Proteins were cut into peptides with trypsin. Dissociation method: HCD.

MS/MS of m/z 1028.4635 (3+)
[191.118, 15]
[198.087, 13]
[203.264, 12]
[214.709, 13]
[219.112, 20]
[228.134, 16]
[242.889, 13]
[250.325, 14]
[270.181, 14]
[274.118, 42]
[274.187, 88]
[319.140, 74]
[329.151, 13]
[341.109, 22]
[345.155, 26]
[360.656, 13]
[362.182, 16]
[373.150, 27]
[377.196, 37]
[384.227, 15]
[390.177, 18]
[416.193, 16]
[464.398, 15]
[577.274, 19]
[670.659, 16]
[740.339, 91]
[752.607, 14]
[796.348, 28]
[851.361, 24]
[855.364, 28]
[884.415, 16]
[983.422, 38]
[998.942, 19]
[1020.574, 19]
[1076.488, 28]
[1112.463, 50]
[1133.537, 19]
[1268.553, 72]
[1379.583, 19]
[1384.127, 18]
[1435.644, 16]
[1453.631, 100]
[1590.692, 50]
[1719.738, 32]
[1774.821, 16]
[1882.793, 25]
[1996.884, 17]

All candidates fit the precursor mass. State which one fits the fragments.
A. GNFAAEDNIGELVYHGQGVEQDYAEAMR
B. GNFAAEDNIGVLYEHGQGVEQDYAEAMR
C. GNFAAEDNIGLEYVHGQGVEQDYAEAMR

B - GNFAAEDNIGVLYEHGQGVEQDYAEAMR.

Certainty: 0.99
Peaks accounted for: int(FA-CO) at 191.118, int(FA) at 219.112, int(NI) at 228.134, int(IGV) at 270.181, b3 at 319.140, a4 at 362.182, b4-NH3 at 373.150, y3 at 377.196, b4 at 390.177, y5 at 577.274, y6 at 740.339, y15-H2O++ at 851.361, y7 at 855.364, y8 at 983.422, y19++ at 1076.488, y9 at 1112.463, y11 at 1268.553, y12-NH3 at 1379.583, y13 at 1453.631, y14 at 1590.692, y15 at 1719.738, y16 at 1882.793